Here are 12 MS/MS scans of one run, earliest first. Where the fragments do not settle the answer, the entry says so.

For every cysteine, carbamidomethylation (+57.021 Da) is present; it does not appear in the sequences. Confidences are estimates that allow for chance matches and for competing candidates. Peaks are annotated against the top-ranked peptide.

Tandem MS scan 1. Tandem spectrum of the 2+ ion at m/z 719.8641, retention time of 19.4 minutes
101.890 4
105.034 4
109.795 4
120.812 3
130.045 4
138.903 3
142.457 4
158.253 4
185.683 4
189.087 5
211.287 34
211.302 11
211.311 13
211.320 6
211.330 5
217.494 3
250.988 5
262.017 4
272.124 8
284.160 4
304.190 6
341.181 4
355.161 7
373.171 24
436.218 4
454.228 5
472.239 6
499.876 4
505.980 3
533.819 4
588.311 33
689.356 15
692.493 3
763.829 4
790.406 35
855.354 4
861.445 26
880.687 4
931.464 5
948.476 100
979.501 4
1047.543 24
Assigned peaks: 588.311 y6 | 689.356 y7 +T | 790.406 y8 +T | 861.445 y9 +A | 948.476 y10 +S | 1047.543 y11 +V | 189.087 b2 +TS | 272.124 b3-H2O | 373.171 b4-H2O | 472.239 b5-H2O
Matches:
* TSTTVSATTPSAGTR as its M+1 isotope, probability 99%
PTMs: none; Monoisotopic mass: 1436.7107 Da; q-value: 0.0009

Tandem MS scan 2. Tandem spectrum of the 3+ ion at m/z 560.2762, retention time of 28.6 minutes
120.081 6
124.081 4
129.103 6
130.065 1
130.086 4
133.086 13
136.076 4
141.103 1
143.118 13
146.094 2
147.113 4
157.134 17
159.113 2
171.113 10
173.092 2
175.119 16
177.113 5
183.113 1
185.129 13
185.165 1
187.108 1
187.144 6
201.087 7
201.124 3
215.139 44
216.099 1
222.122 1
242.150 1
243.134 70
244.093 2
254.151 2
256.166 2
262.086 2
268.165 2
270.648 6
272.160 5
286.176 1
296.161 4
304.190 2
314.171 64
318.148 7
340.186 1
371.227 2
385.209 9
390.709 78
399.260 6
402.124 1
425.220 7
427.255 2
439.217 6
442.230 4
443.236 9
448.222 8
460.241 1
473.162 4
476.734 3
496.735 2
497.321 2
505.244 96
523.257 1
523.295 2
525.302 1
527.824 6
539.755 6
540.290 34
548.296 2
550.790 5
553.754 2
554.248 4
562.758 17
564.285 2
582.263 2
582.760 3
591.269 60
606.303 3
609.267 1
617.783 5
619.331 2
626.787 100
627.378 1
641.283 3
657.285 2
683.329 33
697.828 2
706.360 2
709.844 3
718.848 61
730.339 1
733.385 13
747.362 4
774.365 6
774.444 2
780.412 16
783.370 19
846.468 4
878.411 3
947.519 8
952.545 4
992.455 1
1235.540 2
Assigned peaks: 175.119 y1 +R | 780.412 y7 | 390.709 y7 2+ | 448.222 y8 2+ +N[Deamidated] | 476.734 y9 2+ +G | 505.244 y10 2+ +G | 562.758 y11 2+ +N[Deamidated] | 591.269 y12 2+ +G | 626.787 y13 2+ +A | 683.329 y14 2+ +I | 718.848 y15 2+ +A | 783.370 y16 2+ +E | 243.134 b2 +IE | 314.171 b3 +A | 427.255 b4 +I | 548.296 y4-NH3 | 619.331 y5-NH3 | 706.360 y6-NH3 | 878.411 y8-NH3 | 439.217 y8-H2O 2+ | 992.455 y10-NH3 | 496.735 y10-NH3 2+ | 553.754 y11-H2O 2+ | 554.248 y11-NH3 2+ | 582.263 y12-H2O 2+ | 582.760 y12-NH3 2+ | 1235.540 y13-NH3 | 617.783 y13-H2O 2+ | 709.844 y15-H2O 2+ | 774.365 y16-H2O 2+ | 296.161 b3-H2O | 215.139 a2 | 286.176 a3 | 399.260 a4 | 157.134 int. AI-CO | 173.092 int. EA-CO | 185.129 int. AI | 201.087 int. EA | 216.099 int. GSA | 242.150 int. IAG | 244.093 int. AGN[Deamidated] | 256.166 int. AIA | 385.209 int. EAIA | 120.081 imm(F)
Matches:
* IEAIAGN[Deamidated]GGN[Deamidated]GSASFRR, probability 99%
PTMs: deamidation on N7 and deamidation on N10; Monoisotopic mass: 1677.8071 Da; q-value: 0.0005

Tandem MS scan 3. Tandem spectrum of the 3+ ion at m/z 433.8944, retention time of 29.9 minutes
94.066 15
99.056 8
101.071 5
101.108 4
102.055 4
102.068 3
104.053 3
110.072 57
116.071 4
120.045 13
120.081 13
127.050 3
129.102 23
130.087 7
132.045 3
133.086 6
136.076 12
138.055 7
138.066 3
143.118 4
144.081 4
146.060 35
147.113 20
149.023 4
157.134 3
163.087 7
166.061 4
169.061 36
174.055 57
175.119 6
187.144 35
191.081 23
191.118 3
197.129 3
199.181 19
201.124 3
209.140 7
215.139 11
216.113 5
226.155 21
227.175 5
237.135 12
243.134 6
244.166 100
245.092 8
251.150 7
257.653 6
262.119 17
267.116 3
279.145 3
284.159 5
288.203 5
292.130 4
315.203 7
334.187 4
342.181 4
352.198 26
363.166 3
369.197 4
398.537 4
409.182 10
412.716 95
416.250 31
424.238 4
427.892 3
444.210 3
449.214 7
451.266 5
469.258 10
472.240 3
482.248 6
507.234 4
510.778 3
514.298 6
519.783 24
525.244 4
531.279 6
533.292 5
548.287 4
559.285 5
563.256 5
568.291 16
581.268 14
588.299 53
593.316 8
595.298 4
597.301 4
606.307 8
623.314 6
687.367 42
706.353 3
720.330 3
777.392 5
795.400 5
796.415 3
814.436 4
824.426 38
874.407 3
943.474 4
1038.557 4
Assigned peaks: 147.113 y1 +K | 244.166 y2 +P | 315.203 y3 +A | 416.250 y4 +T | 531.279 y5 +D | 588.299 y6 +G | 687.367 y7 +V | 824.426 y8 +H | 412.716 y8 2+ | 469.258 y9 2+ +I | 1038.557 y10 +T | 519.783 y10 2+ | 262.119 b2 +AW[Trp->Kynurenin] | 363.166 b3 +T | 129.102 y1-H2O | 130.087 y1-NH3 | 226.155 y2-H2O | 510.778 y10-H2O 2+ | 606.307 y11-NH3 2+ | 595.298 b5-H2O | 427.892 parent-H2O 3+ | 187.144 int. TI-CO | 197.129 int. TI-H2O | 209.140 int. HV-CO | 215.139 int. TI | 237.135 int. HV | 251.150 int. IH | 292.130 int. W[Trp->Kynurenin]T | 334.187 int. TIH-H2O | 352.198 int. TIH | 409.182 int. HVGD | 451.266 int. TIHV | 101.108 imm(K) | 110.072 imm(H)
Matches:
* AW[Trp->Kynurenin]TIHVGDTAPK, probability 85%
* none of these, probability 15%
PTMs: oxidation to kynurenine on W2; Monoisotopic mass: 1298.6619 Da; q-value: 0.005

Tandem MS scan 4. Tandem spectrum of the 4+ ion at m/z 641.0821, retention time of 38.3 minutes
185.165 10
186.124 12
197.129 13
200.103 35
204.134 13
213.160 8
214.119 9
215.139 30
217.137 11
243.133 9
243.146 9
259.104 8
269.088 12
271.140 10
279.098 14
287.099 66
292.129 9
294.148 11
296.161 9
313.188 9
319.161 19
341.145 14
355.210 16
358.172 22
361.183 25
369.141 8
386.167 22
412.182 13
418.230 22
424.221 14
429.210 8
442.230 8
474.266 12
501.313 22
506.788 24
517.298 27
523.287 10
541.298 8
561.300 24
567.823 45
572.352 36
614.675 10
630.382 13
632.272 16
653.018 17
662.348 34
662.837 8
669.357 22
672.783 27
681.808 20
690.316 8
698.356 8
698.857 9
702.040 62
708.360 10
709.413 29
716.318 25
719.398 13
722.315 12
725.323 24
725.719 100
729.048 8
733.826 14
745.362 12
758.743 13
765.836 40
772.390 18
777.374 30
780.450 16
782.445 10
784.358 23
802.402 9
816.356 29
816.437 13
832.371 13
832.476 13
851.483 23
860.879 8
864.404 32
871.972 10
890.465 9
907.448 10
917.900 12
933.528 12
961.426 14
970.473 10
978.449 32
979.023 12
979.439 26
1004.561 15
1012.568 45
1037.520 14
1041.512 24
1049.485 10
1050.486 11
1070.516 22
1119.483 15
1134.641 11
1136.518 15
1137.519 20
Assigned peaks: 501.313 y5 | 572.352 y6 +A | 709.413 y7 +H | 355.210 y7 2+ | 780.450 y8 +A | 851.483 y9 +A | 1134.641 y12 +PSV | 567.823 y12 2+ | 871.972 y17 2+ | 614.675 y18 3+ +V | 979.023 y19 2+ +D | 653.018 y19 3+ | 702.040 y20 3+ +F | 725.719 y21 3+ +A | 758.743 y22 3+ +V | 287.099 b3 +N[Deamidated]GN | 386.167 b4 +V | 772.390 b23 3+ | 933.528 y10-NH3 | 269.088 b3-H2O | 369.141 b4-NH3 | 259.104 a3 | 358.172 a4 | 271.140 int. GNV
Matches:
* N[Deamidated]GNVAFDVTDRVHPSVAAHAALAAR as its M+1 isotope, probability 70%
* NGN[Deamidated]VAFDVTDRVHPSVAAHAALAAR as its M+1 isotope, probability 15%

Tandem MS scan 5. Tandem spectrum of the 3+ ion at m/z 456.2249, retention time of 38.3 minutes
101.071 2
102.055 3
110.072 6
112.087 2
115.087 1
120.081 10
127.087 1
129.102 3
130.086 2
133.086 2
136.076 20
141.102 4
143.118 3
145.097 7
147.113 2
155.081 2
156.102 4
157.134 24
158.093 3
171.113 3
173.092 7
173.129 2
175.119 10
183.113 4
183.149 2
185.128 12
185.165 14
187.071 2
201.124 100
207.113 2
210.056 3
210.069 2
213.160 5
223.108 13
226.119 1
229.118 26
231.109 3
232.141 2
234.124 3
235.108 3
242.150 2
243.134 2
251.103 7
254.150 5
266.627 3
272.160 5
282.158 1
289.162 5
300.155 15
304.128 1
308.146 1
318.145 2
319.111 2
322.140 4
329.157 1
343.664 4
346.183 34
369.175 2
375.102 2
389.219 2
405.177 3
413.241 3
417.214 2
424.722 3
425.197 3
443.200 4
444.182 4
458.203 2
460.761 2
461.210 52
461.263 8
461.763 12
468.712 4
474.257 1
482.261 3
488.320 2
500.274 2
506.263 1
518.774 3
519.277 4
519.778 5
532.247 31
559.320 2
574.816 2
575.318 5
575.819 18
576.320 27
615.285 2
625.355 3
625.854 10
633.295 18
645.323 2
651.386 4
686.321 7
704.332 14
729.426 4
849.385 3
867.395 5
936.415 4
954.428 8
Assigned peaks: 175.119 y1 +R | 232.141 y2 +G | 289.162 y3 +G | 346.183 y4 +G | 461.210 y5 +N[Deamidated] | 231.109 y5 2+ | 532.247 y6 +A | 266.627 y6 2+ | 633.295 y7 +T | 704.332 y8 +A | 867.395 y9 +Y | 954.428 y10 +S | 229.118 b2 +DI | 300.155 b3 +A | 413.241 b4 +L | 500.274 b5 +S | 158.093 y1-NH3 | 329.157 y4-NH3 | 444.182 y5-NH3 | 615.285 y7-H2O | 308.146 y7-H2O 2+ | 686.321 y8-H2O | 343.664 y8-H2O 2+ | 849.385 y9-H2O | 425.197 y9-H2O 2+ | 936.415 y10-H2O | 468.712 y10-H2O 2+ | 482.261 b5-H2O | 645.323 b6-H2O | 201.124 a2 | 272.160 a3 | 145.097 int. AT-CO | 155.081 int. AT-H2O | 157.134 int. IA-CO | 173.092 int. AT | 185.128 int. IA | 187.071 int. AN[Deamidated] | 207.113 int. YA-CO | 223.108 int. SY-CO | 235.108 int. YA | 251.103 int. SY | 304.128 int. SYA-H2O | 322.140 int. SYA | 112.087 imm(R-NH3) | 136.076 imm(Y)
Matches:
* DIALSYATAN[Deamidated]GGGR, probability 99%
PTMs: deamidation on N10; Monoisotopic mass: 1365.6525 Da; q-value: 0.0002

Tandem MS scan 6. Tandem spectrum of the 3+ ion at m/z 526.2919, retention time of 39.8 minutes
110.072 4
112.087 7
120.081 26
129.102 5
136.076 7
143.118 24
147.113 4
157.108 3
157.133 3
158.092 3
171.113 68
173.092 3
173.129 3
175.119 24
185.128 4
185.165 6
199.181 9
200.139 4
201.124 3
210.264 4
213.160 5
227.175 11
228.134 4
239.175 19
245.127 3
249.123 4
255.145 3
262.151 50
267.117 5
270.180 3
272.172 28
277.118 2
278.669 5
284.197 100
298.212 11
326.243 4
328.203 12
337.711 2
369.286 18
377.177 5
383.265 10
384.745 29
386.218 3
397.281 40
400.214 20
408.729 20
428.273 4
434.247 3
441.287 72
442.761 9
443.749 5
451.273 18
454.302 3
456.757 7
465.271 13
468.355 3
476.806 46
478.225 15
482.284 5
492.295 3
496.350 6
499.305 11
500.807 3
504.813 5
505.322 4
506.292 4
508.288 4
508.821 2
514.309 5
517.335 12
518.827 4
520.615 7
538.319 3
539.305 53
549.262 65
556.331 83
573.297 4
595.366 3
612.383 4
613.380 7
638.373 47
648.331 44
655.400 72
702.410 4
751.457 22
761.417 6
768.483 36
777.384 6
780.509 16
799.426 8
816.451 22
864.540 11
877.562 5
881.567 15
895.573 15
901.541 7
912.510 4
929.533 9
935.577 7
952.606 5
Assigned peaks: none made
Matches: no reliable match

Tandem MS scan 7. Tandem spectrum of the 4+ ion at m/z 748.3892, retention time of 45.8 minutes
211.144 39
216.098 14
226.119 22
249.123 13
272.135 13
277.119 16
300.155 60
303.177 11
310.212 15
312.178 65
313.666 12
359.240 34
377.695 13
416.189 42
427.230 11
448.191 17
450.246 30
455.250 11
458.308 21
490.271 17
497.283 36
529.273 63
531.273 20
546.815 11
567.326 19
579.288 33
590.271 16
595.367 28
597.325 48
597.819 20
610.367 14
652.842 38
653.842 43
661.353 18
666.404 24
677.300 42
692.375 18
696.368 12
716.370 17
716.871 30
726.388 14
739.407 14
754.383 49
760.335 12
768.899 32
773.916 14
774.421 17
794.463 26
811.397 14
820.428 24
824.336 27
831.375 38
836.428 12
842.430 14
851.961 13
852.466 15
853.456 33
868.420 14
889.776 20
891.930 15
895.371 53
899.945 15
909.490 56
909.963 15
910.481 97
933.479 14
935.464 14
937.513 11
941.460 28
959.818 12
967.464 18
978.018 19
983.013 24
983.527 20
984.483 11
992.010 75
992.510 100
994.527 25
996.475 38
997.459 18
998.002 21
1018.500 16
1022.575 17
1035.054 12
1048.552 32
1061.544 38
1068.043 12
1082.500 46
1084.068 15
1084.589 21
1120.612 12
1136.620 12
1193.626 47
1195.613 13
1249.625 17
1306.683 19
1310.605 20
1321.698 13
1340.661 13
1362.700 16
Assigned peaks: 359.240 y3 +ALR | 458.308 y4 +V | 595.367 y5 +H | 666.404 y6 +A | 794.463 y7 +Q | 909.490 y8 +D | 455.250 y8 2+ | 1022.575 y9 +I | 1136.620 y10 +N | 597.325 y11 2+ +G | 1321.698 y12 +Q | 661.353 y12 2+ | 768.899 y14 2+ +SQ | 842.430 y15 2+ +F | 899.945 y16 2+ +D | 935.464 y17 2+ +A | 211.144 b2 +IP | 1120.612 b11 | 1306.683 b13 +AD | 653.842 b13 2+ | 984.483 b19 2+ | 652.842 y12-NH3 2+ | 716.370 y13-H2O 2+ | 716.871 y13-NH3 2+ | 310.212 int. PIV
Matches:
* IPIVVAHGEGFADFSQQGNIDQAHVALR as its M+1 isotope, probability 99%
PTMs: none; Monoisotopic mass: 2988.5206 Da; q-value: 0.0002

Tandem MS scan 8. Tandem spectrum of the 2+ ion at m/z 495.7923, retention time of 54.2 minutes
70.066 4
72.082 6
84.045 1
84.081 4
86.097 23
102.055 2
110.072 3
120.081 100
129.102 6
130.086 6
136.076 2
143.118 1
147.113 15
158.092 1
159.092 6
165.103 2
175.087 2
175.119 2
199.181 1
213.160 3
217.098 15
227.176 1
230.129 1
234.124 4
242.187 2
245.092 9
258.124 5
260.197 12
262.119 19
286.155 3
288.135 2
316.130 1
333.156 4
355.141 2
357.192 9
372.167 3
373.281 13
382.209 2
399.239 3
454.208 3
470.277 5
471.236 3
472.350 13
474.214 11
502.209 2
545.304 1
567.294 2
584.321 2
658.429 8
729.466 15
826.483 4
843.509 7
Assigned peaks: 147.113 y1 +K | 260.197 y2 +L | 373.281 y3 +L | 472.350 y4 +V | 658.429 y5 +W | 729.466 y6 +A | 843.509 y7 +N | 262.119 b2 +FN | 333.156 b3 +A | 129.102 y1-H2O | 130.086 y1-NH3 | 242.187 y2-H2O | 826.483 y7-NH3 | 245.092 b2-NH3 | 316.130 b3-NH3 | 502.209 b4-NH3 | 234.124 a2 | 199.181 int. LL-CO | 213.160 int. VL | 227.176 int. LL | 230.129 int. AW-CO | 258.124 int. AW | 286.155 int. WV | 357.192 int. AWV | 372.167 int. NAW | 399.239 int. WVL | 470.277 int. AWVL | 471.236 int. NAWV | 72.082 imm(V) | 84.081 imm(K-NH3) | 86.097 imm(L/I) | 120.081 imm(F) | 159.092 imm(W)
Matches:
* FNAWVLLK, probability 99%
PTMs: none; Monoisotopic mass: 989.5698 Da; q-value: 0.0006; Termini: one end was not made by the enzyme

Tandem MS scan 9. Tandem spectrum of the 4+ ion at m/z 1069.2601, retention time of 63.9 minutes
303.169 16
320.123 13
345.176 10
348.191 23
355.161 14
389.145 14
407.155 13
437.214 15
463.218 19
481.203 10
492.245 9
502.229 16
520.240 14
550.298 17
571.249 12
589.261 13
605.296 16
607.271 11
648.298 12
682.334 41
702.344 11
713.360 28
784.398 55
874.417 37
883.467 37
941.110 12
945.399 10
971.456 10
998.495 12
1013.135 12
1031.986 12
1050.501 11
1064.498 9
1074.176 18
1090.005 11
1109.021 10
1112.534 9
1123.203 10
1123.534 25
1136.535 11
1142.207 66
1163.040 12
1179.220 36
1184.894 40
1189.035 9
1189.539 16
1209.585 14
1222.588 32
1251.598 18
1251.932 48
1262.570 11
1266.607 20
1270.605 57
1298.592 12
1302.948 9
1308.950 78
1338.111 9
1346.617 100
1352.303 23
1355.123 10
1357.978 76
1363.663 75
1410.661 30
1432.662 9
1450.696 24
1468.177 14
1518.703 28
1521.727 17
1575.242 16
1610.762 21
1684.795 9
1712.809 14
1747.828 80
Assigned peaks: 437.214 y3 +FDR | 550.298 y4 +L | 713.360 y5 +Y | 784.398 y6 +A | 883.467 y7 +V | 998.495 y8 +D | 1112.534 y9 +N | 1209.585 y10 +P | 605.296 y10 2+ | 1266.607 y11 +G | 1363.663 y12 +P | 682.334 y12 2+ | 1450.696 y13 +S | 1521.727 y14 +A | 1747.828 y16 +PE | 874.417 y16 2+ | 971.456 y18 2+ +GH | 1109.021 y20 2+ +FQ | 1189.035 y21 2+ +C | 1262.570 y22 2+ +F | 1346.617 y24 2+ +PA | 1410.661 y25 2+ +K | 1468.177 y26 2+ +D | 1518.703 y27 2+ +T | 1575.242 y28 2+ +L | 1050.501 y28 3+ | 1610.762 y29 2+ +A | 1074.176 y29 3+ | 1123.203 y30 3+ +F | 1712.809 y31 2+ +G | 1142.207 y31 3+ | 1184.894 y32 3+ +Q | 1222.588 y33 3+ +L | 1251.598 y34 3+ +S | 1270.605 y35 3+ +G | 1308.950 y36 3+ +D | 1357.978 y37 3+ +F | 348.191 b3 +SLF | 463.218 b4 +D | 520.240 b5 +G | 607.271 b6 +S | 1123.534 b11 | 1338.111 y24-NH3 2+ | 502.229 b5-H2O | 589.261 b6-H2O | 702.344 b7-H2O | 492.245 a5 | 1064.498 parent-NH3 4+ | 320.123 int. FDG | 345.176 int. TDK | 407.155 int. FDGS | 481.203 int. PGPND | 1189.539 y21 2+ isotope | 1251.932 y34 3+ isotope
Matches:
* SLFDGSLQGFALTDKPAFCFQGHPEASPGPNDVAYLFDR as its M+2 isotope, probability 99%
PTMs: only the fixed ones; Monoisotopic mass: 4271.0058 Da; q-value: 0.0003

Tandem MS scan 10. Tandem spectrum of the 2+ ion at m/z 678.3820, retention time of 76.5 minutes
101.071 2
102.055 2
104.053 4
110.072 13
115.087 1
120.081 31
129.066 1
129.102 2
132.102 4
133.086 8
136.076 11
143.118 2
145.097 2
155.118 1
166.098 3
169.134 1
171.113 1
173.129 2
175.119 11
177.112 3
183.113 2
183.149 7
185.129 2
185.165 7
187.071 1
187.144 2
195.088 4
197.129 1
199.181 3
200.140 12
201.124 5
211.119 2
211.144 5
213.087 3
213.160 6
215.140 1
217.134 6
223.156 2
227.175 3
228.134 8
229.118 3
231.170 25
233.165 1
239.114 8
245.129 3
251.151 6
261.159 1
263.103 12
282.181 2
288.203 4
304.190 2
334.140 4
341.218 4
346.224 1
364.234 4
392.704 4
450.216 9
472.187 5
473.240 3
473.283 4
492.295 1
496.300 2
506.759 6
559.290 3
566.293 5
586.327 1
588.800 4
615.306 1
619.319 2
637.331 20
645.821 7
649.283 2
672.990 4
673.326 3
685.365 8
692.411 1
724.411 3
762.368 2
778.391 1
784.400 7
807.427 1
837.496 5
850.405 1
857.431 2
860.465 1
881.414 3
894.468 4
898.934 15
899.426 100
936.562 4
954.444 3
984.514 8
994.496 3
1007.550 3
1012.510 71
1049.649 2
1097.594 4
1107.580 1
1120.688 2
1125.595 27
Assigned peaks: 132.102 y1 +L | 231.170 y2 +V | 251.151 b2 +HL | 364.234 b3 +L | 566.293 b5 +SD | 637.331 b6 +A | 784.400 b7 +F | 392.704 b7 2+ | 899.426 b8 +D | 450.216 b8 2+ | 1012.510 b9 +L | 506.759 b9 2+ | 1125.595 b10 +L | 213.160 y2-H2O | 346.224 b3-H2O | 619.319 b6-H2O | 881.414 b8-H2O | 994.496 b9-H2O | 1107.580 b10-H2O | 223.156 a2 | 984.514 a9 | 1097.594 a10 | 173.129 int. LS-CO | 183.113 int. LS-H2O | 187.071 int. DA | 199.181 int. LL-CO | 201.124 int. LS | 227.175 int. LL | 229.118 int. DL | 263.103 int. FD | 334.140 int. DAF | 110.072 imm(H) | 120.081 imm(F)
Matches:
* HLLSDAFDLLVL, probability 99%
PTMs: none; Monoisotopic mass: 1354.7497 Da; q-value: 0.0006; Termini: one end was not made by the enzyme

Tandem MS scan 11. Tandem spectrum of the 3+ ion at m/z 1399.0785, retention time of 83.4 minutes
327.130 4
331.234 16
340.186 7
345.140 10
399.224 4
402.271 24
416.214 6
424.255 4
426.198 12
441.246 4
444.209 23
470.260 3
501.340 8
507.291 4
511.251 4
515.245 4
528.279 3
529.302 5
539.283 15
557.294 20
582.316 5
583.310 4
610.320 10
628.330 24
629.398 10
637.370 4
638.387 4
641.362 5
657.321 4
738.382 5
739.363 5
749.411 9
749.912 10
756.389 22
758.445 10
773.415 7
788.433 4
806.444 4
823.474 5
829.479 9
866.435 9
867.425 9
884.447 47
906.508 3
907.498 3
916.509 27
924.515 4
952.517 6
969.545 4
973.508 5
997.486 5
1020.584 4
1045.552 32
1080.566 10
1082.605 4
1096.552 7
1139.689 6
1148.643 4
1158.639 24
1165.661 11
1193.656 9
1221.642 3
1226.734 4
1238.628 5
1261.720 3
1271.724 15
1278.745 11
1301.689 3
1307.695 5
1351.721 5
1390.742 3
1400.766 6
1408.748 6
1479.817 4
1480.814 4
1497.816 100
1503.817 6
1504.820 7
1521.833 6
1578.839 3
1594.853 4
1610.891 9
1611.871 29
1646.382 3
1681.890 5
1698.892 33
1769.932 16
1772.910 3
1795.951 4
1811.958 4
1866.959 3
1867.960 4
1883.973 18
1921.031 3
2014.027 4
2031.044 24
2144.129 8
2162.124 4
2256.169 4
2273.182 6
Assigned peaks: 331.234 y3 +AIK | 402.271 y4 +A | 501.340 y5 +V | 629.398 y6 +Q | 758.445 y7 +E | 829.479 y8 +A | 916.509 y9 +S | 1045.552 y10 +E | 1158.639 y11 +L | 1271.724 y12 +L | 1400.766 y13 +E | 1497.816 y14 +P | 749.411 y14 2+ | 1611.871 y15 +N | 1698.892 y16 +S | 1769.932 y17 +A | 1883.973 y18 +N | 2031.044 y19 +F | 2144.129 y20 +I | 345.140 b4 | 444.209 b5 +V | 557.294 b6 +L | 628.330 b7 +A | 756.389 b8 +Q | 884.447 b9 +Q | 1080.566 b11 +PV | 1193.656 b12 +L | 1307.695 b13 +N | 1408.748 b14 +T | 1521.833 b15 +I | 1578.839 b16 +G | 1921.031 b19 +QTL | 1479.817 y14-H2O | 1866.959 y18-NH3 | 2014.027 y19-NH3 | 1646.382 y31-NH3 2+ | 327.130 b4-H2O | 426.198 b5-H2O | 539.283 b6-H2O | 610.320 b7-H2O | 738.382 b8-H2O | 739.363 b8-NH3 | 866.435 b9-H2O | 867.425 b9-NH3 | 1390.742 b14-H2O | 1503.817 b15-H2O | 416.214 a5 | 529.302 a6 | 1165.661 a12 | 340.186 int. PEL | 399.224 int. ADVL | 424.255 int. PVLN | 441.246 int. LAQQ | 582.316 int. PELLE | 638.387 int. PVLNTI | 749.912 y14 2+ isotope | 1480.814 y14-H2O isotope | 1504.820 b15-H2O isotope | 1867.960 y18-NH3 isotope
Matches:
* SAADVLAQQPVLNTIGQTLQIFNASNPELLESAEQVAAIK as its M+3 isotope, probability 98%
PTMs: none; Monoisotopic mass: 4191.2063 Da; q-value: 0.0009

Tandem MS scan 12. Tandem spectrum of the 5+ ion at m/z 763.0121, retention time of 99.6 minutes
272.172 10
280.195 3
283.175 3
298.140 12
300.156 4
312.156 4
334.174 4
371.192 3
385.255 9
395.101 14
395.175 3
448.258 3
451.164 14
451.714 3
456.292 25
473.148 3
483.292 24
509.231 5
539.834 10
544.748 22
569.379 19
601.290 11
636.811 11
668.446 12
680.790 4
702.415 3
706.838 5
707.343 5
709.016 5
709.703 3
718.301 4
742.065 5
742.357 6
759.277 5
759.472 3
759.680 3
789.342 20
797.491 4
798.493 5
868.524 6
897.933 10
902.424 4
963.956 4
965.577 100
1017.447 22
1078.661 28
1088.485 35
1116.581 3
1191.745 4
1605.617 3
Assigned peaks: 272.172 y2 +PR | 385.255 y3 +L | 456.292 y4 +A | 569.379 y5 +L | 668.446 y6 +V | 797.491 y7 +E | 868.524 y8 +A | 965.577 y9 +P | 483.292 y9 2+ | 1078.661 y10 +L | 539.834 y10 2+ | 1191.745 y11 +I | 718.301 b7 | 789.342 b8 +A | 902.424 b9 +I | 1017.447 b10 +D | 1088.485 b11 +A | 298.140 int. PAE | 300.156 int. AID | 312.156 int. PDV | 334.174 int. YGL | 371.192 int. AAID | 798.493 y7 isotope
Matches:
* YPEDAAAAIDALAGTAPDVMVVAAYGLILPAEVLALPR as its M+3 isotope, probability 90%
PTMs: none; Monoisotopic mass: 3807.0168 Da; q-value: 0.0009

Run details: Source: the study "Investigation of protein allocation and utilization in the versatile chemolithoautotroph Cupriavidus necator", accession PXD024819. The biological material was derived from Cupriavidus necator H16. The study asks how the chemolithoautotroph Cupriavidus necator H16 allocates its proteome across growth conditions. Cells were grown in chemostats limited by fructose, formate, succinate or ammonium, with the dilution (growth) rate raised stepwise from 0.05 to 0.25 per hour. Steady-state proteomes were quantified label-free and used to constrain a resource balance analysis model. Sample details: strain: H16 (DSM 428); genome: GCA_000009285.2; material: whole cells; setting: chemostat steady state; medium: minimal medium, ammonium limitation (fructose carbon source); dilution rate: 0.25 per hour. Cleaved with trypsin. Precursors were fragmented using HCD; instrument: Q Exactive HF.